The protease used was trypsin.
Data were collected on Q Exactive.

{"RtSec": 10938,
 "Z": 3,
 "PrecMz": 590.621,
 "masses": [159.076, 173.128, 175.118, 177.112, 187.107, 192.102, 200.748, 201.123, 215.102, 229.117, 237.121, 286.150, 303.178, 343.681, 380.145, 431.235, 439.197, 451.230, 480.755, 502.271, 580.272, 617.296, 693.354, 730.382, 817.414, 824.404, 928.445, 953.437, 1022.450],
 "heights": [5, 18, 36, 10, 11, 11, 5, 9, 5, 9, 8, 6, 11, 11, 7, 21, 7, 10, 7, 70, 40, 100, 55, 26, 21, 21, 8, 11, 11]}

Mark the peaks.
175.12 = y1 +R, 303.18 = y2 +Q, 431.24 = y3 +Q, 502.27 = y4 +A, 617.30 = y5 +D, 730.38 = y6 +L, 817.41 = y7 +S, 215.10 = b2 +DV, 451.23 = b4 +VH, 580.27 = b5 +E, 693.35 = b6 +L, 824.40 = b7 +M, 953.44 = b8 +E, 286.15 = y2-NH3, 928.45 = y8-H2O, 1022.45 = b9-H2O, 187.11 = a2, 173.13 = SL-CO internal, 201.12 = SL internal, 229.12 = LD internal

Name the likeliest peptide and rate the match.
DVVHELMESLDAQQR
Chance of being right: 99%
Not ruled out: none close

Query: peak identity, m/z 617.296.
At m/z 617.296 the ion is y5, which denotes the last 5 residues (DAQQR), charge 1+.

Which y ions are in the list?
y1, y2, y3, y4, y5, y6 and y7.

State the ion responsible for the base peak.
The ion at m/z 617.296 is y5, corresponding to the last 5 residues (DAQQR), charge 1+.

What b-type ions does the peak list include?
b2, b4, b5, b6, b7 and b8.